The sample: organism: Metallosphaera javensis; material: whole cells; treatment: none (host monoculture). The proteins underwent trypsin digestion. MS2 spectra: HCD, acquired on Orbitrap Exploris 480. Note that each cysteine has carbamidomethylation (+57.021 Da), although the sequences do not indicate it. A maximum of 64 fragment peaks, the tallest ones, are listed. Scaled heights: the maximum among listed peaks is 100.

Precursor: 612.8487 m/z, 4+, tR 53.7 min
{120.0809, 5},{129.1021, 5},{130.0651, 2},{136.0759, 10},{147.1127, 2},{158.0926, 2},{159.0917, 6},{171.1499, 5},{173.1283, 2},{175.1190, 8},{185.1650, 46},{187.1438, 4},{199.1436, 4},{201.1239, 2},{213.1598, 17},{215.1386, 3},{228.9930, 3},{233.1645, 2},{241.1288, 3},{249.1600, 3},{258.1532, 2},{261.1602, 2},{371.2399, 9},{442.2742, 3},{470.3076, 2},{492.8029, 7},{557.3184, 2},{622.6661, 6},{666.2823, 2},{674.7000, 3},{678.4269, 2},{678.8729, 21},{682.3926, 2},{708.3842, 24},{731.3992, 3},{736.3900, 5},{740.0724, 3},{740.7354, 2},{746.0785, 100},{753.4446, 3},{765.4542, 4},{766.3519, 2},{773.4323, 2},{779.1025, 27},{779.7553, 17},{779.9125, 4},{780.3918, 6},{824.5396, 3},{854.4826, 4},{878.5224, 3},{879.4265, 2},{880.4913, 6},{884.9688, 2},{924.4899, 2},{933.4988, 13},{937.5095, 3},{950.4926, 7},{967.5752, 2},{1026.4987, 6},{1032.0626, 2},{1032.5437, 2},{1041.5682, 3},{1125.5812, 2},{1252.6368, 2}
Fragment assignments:
175.1190 y1 +R
442.2742 y4 +PVA
492.8029 y9^2+
557.3184 y10^2+ +E
678.8729 y12^2+ +GW
736.3900 y13^2+ +D
884.9688 y16^2+ +PLS
933.4988 y17^2+ +P
622.6661 y17^3+
674.7000 y18^3+ +R
708.3842 y19^3+ +T
746.0785 y20^3+ +I
779.1025 y21^3+ +V
213.1598 b2 +IV
158.0926 y1-17
682.3926 y6-17
753.4446 y7-17
854.4826 y8-17
967.5752 y9-17
924.4899 y17-18^2+
185.1650 a2
173.1283 int. LS-28
187.1438 int. IT-28
201.1239 int. LS
215.1386 int. IT
371.2399 int. ITR
470.3076 int. VITR
159.0917 immonium W
Sequence: IVITRPPLSDGWELTATRPVAR - high, 99%
Modifications: none
Chemical formula: C110H182N32O31
Monoisotopic mass: 2447.3649 Da
Intensity explained: 71%
Cleavages seen: 12 of 21
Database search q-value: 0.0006
Residues whose order the peaks leave open: P7-S9, G11-W12, L14-R18, P19-A21